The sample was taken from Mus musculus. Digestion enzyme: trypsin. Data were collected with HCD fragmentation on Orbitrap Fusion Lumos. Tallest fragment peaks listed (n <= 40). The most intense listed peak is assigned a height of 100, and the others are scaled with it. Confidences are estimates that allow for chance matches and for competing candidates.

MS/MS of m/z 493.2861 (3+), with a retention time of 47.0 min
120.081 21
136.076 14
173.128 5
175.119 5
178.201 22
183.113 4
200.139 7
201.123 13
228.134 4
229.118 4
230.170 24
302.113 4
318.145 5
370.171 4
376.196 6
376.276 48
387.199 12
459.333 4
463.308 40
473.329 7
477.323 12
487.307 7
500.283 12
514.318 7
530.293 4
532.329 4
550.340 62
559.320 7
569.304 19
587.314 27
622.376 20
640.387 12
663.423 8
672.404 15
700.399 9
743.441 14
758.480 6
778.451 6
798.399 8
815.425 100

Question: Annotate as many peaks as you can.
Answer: 376.276 -> y(1) | 463.308 -> y(2) | 550.340 -> y(3) | 663.423 -> y(4) | 778.451 -> y(5) | 387.199 -> b(3) | 500.283 -> b(4) | 587.314 -> b(5) | 700.399 -> b(6) | 815.425 -> b(7) | 532.329 -> y(3)-H2O | 370.171 -> b(3)-NH3 | 569.304 -> b(5)-H2O | 798.399 -> b(7)-NH3 | 559.320 -> a(5) | 672.404 -> a(6) | 173.128 -> internal IS-CO | 183.113 -> internal IS-H2O | 201.123 -> internal IS | 229.118 -> internal ID | 230.170 -> intact tag

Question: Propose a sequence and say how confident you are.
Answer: RTEISIDISSK(tmt) - secure, 99%

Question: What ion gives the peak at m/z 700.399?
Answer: It is b(6) at m/z 700.399: the first 6 residues (RTEISI), charge 1+.